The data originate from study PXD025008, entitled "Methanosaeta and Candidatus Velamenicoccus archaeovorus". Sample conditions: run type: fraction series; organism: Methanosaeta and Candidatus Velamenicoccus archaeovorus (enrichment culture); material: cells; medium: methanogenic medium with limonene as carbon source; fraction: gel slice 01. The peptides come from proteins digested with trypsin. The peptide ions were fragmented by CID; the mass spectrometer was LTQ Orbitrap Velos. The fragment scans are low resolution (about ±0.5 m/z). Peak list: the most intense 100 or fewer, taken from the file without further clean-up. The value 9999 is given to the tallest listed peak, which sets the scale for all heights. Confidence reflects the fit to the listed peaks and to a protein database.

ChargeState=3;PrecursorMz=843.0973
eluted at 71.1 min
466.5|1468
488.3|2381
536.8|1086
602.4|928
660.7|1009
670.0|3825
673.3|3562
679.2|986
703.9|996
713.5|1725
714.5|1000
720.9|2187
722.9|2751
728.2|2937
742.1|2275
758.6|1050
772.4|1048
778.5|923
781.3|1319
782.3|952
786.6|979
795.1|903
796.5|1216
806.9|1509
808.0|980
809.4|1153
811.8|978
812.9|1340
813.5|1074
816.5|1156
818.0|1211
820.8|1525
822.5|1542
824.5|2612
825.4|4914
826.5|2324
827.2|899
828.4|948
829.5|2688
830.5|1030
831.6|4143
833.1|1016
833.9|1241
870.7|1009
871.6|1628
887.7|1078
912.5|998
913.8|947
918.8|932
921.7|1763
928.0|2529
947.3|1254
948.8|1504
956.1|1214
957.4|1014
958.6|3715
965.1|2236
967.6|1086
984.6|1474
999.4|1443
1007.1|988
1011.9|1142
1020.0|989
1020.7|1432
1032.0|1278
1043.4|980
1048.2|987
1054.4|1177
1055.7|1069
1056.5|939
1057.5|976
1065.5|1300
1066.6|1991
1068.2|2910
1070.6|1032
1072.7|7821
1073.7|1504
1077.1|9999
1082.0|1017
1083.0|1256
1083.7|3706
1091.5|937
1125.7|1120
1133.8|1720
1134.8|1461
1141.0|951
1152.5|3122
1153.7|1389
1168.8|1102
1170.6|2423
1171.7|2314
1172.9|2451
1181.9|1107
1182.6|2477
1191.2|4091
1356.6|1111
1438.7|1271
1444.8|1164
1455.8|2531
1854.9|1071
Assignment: EIGNNASLANVSWVNN[+0.9840]GLGQIDIK
Est. probability: 0.90
Chemical formula: C109H175N31O38; Monoisotopic mass: 2526.2714 Da; Precursor mass error: -0.5 ppm; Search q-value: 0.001; Order taken from the database: E1-N4, N5-A6, L8-A9, N16-G17, G19-Q20, D22-I23
Labelled peaks:
m/z 488.3: y4
m/z 670.0: b13-H2O²⁺
m/z 673.3: y6
m/z 679.2: b13²⁺ or y12²⁺
m/z 722.9: y13²⁺
m/z 772.4: y14²⁺
m/z 786.6: y7
m/z 829.5: y15²⁺
m/z 870.7: b9
m/z 871.6: b17²⁺
m/z 921.7: y17²⁺
m/z 928.0: b18²⁺
m/z 958.6: y9
m/z 965.1: y18²⁺
m/z 967.6: b10-NH3
m/z 984.6: b10
m/z 1020.7: b20²⁺
m/z 1055.7: y10-NH3 or a11
m/z 1057.5: y20²⁺
m/z 1065.5: b11-H2O
m/z 1066.6: b11-NH3
m/z 1072.7: y10
m/z 1073.7: y10 M+1
m/z 1077.1: b21²⁺
m/z 1083.7: b11
m/z 1170.6: b12
m/z 1191.2: b23²⁺
m/z 1356.6: b13
m/z 1444.8: y13
m/z 1455.8: b14
m/z 1854.9: b18